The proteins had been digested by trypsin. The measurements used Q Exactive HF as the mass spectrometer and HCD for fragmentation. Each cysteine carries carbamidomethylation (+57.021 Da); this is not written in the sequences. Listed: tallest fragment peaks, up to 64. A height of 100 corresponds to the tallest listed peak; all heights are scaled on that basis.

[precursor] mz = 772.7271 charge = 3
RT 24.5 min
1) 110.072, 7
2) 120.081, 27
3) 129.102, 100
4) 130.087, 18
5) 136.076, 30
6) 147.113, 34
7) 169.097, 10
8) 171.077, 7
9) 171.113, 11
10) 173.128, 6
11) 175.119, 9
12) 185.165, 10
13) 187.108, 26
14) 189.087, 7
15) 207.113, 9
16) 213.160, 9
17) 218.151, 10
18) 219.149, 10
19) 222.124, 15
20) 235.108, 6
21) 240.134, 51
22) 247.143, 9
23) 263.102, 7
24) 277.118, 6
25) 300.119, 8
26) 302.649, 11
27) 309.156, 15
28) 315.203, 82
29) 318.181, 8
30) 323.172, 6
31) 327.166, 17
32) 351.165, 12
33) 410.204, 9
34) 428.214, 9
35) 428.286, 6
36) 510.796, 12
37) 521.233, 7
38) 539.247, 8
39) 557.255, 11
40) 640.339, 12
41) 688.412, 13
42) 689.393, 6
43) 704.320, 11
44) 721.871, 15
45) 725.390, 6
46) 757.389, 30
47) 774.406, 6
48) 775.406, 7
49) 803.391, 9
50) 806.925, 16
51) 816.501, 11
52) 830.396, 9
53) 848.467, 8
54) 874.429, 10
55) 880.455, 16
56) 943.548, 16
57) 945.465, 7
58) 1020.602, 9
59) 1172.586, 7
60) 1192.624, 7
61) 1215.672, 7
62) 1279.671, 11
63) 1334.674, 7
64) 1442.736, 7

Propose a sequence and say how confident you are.
[-17.0265]-QKSTEFVAYSGDGFKLM[+15.9949]IPAK [99%]

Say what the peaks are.
147.113: y1+
218.151: y2+
315.203: y3+
428.286: y4+
688.412: y6+
816.501: y7+
510.796: y9++
1279.671: y12+
640.339: y12++
1442.736: y13+
721.871: y13++
757.389: y14++
806.925: y15++
880.455: y16++
240.134: b2+
327.166: b3+
428.214: b4+
557.255: b5+
704.320: b6+
803.391: b7+
874.429: b8+
129.102: y1-H2O+
130.087: y1-NH3+
1215.672: y12-CH4SO+
725.390: y14-CH4SO++
222.124: b2-H2O+
309.156: b3-H2O+
410.204: b4-H2O+
539.247: b5-H2O+
169.097: PA internal
171.077: ST-H2O internal
171.113: VA internal
189.087: ST internal
207.113: AY-CO internal
219.149: FV-CO internal
235.108: AY internal
247.143: FV internal
277.118: EF internal
318.181: FVA internal
120.081: imm(F)
136.076: imm(Y)

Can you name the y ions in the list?
y1, y2, y3, y4, y6, y7, y9, y12, y13, y14, y15 and y16.

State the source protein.
23 kDa subunit of oxygen evolving system of photosystem II (LOC100827919, I1H3Y8), residues 80 to 100.

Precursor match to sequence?
Calc. m/z 772.7242, error +3.8 ppm.